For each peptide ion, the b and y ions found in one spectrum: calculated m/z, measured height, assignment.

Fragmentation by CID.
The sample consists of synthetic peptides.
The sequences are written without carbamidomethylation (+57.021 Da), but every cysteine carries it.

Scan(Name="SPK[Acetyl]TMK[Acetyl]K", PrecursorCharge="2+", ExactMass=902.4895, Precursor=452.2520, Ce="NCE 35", mz=[147.1128, 185.0921, 317.2183, 355.1976, 360.2097, 408.7360, 448.2588, 549.3065, 587.2858, 719.4120, 757.3913, 816.4648], rel=[8, 9, 15, 25, 41, 100, 1, 63, 3, 38, 15, 2], label=["y1", "b2", "y2", "b3", "y5 2+", "y6 2+", "y3", "y4", "b5", "y5", "b6", "y6"])

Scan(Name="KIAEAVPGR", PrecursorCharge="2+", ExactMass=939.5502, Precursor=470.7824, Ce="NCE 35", mz=[175.1190, 242.1863, 313.2234, 314.6743, 329.1932, 355.2158, 406.7349, 428.2616, 442.2660, 499.2987, 513.3031, 612.3715, 628.3413, 699.3784, 766.4457, 812.4625], rel=[2, 8, 5, 2, 25, 2, 5, 18, 9, 28, 5, 15, 19, 100, 1, 42], label=["y1", "b2", "b3", "y6 2+", "y3", "b7 2+", "y8 2+", "y4", "b4", "y5", "b5", "b6", "y6", "y7", "b8", "y8"])

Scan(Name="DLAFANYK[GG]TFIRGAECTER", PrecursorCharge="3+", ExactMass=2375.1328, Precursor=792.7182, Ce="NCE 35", mz=[229.1183, 300.1554, 405.2092, 447.2238, 489.7247, 518.2609, 519.2562, 546.2667, 565.2399, 569.7800, 619.8010, 632.3038, 670.3248, 694.2825, 699.8563, 765.3196, 777.9068, 822.3411, 841.9361, 872.9254, 906.4574, 929.9468, 965.4654, 978.4421, 986.4727, 1037.5051, 1038.9996, 1074.5182, 1101.5178, 1138.5527], rel=[5, 22, 1, 8, 19, 8, 3, 7, 7, 1, 11, 4, 42, 8, 4, 12, 4, 10, 3, 51, 4, 62, 100, 3, 1, 4, 68, 96, 1, 3], label=["b2", "b3", "y3", "b4", "y8 2+", "b5", "b8 2+", "y9 2+", "y4", "b9 2+", "y10 2+", "b6", "y11 2+", "y5", "b11 2+", "y6", "b12 2+", "y7", "b14 2+", "y13 2+", "b15 2+", "y14 2+", "y15 2+", "y8", "b16 2+", "b8", "y16 2+", "y17 2+", "b18 2+", "b9"])

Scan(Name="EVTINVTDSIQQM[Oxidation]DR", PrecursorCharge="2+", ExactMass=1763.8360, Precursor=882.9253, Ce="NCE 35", mz=[290.1459, 330.1660, 437.1813, 443.2500, 557.2930, 565.2399, 656.3614, 661.8039, 693.2985, 718.3459, 757.4091, 768.8698, 806.3825, 818.4040, 872.4360, 893.4146, 959.4680, 1008.4415, 1072.5521, 1109.4891, 1200.6107, 1208.5576, 1322.6005, 1328.6692, 1435.6846, 1475.7046, 1536.7323, 1590.7316], rel=[3, 4, 10, 4, 4, 30, 12, 6, 53, 11, 4, 33, 12, 2, 8, 24, 4, 34, 8, 100, 9, 23, 54, 5, 4, 3, 2, 3], label=["y2", "b3", "y3", "b4", "b5", "y4", "b6", "y11 2+", "y5", "y12 2+", "b7", "y13 2+", "y6", "y14 2+", "b8", "y7", "b9", "y8", "b10", "y9", "b11", "y10", "y11", "b12", "y12", "b13", "y13", "b14"])

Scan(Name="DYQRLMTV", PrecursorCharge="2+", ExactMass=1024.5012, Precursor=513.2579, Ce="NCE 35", mz=[219.1339, 279.0975, 338.6743, 350.1744, 374.2127, 404.1945, 407.1561, 454.7184, 455.7444, 463.2585, 563.2573, 619.3596, 676.3413, 747.4182, 807.3818, 908.4294], rel=[57, 6, 2, 8, 2, 6, 4, 86, 20, 16, 6, 8, 14, 14, 100, 22], label=["y2", "b2", "b5 2+", "y3", "y6 2+", "b6 2+", "b3", "b7 2+", "y7 2+", "y4", "b4", "y5", "b5", "y6", "b6", "b7"])

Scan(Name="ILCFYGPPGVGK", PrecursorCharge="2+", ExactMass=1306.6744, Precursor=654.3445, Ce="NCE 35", mz=[204.1343, 227.1754, 303.2027, 360.2242, 387.2061, 387.7109, 457.2769, 534.2745, 541.2604, 554.3297, 597.8024, 611.3511, 697.3378, 754.3593, 774.4145, 851.4120, 921.4828, 948.4648, 1005.4863, 1081.5135, 1104.5547, 1161.5762], rel=[7, 7, 2, 2, 25, 4, 5, 12, 100, 64, 13, 99, 41, 43, 49, 4, 46, 2, 2, 44, 32, 4], label=["y2", "b2", "y3", "y4", "b3", "y8 2+", "y5", "b4", "y10 2+", "y6", "y11 2+", "y7", "b5", "b6", "y8", "b7", "y9", "b8", "b9", "y10", "b10", "b11"])

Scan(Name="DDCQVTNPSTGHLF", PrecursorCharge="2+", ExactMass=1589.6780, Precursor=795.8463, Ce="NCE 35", mz=[391.0918, 473.2507, 519.1504, 574.2984, 600.8040, 618.2188, 656.7648, 661.3304, 680.8193, 713.3068, 719.2665, 738.3328, 758.3832, 833.3094, 872.4261, 930.3622, 973.4738, 1017.3942, 1072.5422, 1118.4419, 1200.6007, 1312.5222], rel=[5, 6, 9, 8, 9, 36, 4, 3, 15, 21, 19, 9, 100, 23, 37, 2, 65, 4, 16, 5, 5, 2], label=["b3", "y4", "b4", "y5", "y11 2+", "b5", "b12 2+", "y6", "y12 2+", "b13 2+", "b6", "y13 2+", "y7", "b7", "y8", "b8", "y9", "b9", "y10", "b10", "y11", "b12"])